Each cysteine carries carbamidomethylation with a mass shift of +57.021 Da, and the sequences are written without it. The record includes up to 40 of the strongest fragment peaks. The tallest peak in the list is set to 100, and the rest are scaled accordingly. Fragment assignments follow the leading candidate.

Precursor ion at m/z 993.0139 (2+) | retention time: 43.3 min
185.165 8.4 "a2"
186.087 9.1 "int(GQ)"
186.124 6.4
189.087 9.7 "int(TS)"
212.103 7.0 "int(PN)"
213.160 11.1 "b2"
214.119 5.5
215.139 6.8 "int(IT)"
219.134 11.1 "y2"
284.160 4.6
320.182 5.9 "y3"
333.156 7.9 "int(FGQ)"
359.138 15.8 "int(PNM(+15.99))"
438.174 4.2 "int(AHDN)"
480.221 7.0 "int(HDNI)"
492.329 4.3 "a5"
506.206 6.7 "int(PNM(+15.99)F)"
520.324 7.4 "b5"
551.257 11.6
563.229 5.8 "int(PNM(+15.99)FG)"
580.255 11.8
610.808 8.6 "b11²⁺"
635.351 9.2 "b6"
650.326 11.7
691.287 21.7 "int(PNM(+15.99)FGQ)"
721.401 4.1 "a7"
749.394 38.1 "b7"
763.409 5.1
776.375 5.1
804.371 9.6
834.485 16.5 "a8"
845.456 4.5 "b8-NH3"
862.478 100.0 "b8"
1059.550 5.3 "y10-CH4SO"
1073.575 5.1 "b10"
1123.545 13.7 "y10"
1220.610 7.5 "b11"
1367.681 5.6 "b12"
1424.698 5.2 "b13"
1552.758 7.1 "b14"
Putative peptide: VIVAHDNIPNM(+15.99)FGQITSL (confidence 0.99)
Precursor mass error: +2.2 ppm
Share of listed intensity explained: 84%
Bonds covered: 12 of 17
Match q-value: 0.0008
Source protein: D-3-phosphoglycerate dehydrogenase (Cthe_3035, A3DJV2)
Taxon: Acetivibrio thermocellus
Measured neutral mass: 1984.013 Da
Specificity: one end was not made by the enzyme

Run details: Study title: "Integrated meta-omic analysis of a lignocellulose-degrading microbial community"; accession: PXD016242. Recorded for this sample: organism: SEM1b microbial consortium (Ruminiclostridium thermocellum, Coprothermobacter proteolyticus, Methanothermobacter thermautotrophicus and others); material: cells from culture; medium: spruce cellulose medium; time: 38 h. The protein sample was treated with trypsin for digestion. Fragmentation: HCD; instrument: Q Exactive.